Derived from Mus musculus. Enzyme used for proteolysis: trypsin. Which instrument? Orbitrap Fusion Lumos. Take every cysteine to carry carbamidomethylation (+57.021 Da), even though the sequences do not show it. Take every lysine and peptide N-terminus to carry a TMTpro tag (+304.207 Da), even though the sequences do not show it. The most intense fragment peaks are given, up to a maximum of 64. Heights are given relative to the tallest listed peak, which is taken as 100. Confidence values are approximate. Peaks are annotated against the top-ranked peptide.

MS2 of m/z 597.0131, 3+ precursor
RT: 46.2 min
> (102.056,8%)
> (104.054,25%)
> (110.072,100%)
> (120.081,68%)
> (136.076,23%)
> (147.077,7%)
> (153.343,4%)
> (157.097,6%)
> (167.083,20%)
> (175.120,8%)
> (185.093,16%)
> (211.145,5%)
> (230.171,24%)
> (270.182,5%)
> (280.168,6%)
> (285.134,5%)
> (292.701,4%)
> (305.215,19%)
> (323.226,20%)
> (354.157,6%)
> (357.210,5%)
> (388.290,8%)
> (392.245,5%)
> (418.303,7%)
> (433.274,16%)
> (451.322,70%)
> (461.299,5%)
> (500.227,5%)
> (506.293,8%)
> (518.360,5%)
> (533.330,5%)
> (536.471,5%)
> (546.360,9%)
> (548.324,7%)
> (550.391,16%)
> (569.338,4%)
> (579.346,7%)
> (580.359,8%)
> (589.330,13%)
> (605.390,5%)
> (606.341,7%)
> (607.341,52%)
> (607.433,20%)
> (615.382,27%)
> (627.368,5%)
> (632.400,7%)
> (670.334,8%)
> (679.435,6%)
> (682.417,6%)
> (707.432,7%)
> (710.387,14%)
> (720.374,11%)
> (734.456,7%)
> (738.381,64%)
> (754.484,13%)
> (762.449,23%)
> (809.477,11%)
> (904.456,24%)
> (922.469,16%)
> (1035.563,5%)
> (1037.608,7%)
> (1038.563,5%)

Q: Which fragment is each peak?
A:
| m/z | ion |
|---|---|
| 451.322 | y1 +K |
| 550.391 | y2 +V |
| 754.484 | y4 +FG |
| 392.245 | b1 +S |
| 506.293 | b3 +GG |
| 607.341 | b4 +T |
| 738.381 | b5 +M |
| 922.469 | b7 +PS |
| 589.330 | b4-18 |
| 720.374 | b5-18 |
| 904.456 | b7-18 |
| 579.346 | a4 |
| 710.387 | a5 |
| 157.097 | internal GV |
| 167.083 | internal PS-18 |
| 185.093 | internal PS |
| 104.054 | immonium M |
| 120.081 | immonium F |
| 305.215 | whole tag |

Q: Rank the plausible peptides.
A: SGGTMPSIFGVK (confidence 0.99)

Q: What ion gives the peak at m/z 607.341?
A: The ion observed at m/z 607.341 is b4. It represents the first 4 residues (SGGT), charge 1+.

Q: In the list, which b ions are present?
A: b1, b3, b4, b5 and b7.

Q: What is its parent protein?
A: APC membrane recruitment protein 2 (Amer2, Q8CCJ4), residues 71 to 82.

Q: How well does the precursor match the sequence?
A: The computed m/z is 597.0106; the error is therefore +4.1 ppm.